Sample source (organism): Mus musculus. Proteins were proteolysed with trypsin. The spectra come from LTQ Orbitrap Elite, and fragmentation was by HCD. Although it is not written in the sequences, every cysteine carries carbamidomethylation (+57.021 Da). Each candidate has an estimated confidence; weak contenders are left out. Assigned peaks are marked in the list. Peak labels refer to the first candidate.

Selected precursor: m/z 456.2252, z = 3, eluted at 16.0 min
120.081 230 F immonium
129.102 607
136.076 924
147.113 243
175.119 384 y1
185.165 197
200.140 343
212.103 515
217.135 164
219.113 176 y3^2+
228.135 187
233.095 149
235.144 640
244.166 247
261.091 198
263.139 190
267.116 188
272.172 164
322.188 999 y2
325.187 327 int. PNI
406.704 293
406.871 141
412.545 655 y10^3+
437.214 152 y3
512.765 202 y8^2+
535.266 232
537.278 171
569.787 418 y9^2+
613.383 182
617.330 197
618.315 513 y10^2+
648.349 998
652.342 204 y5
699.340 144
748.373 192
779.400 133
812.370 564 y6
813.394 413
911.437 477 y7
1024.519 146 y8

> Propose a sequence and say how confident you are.
MPNIVCSKDFR
Probability correct: 0.99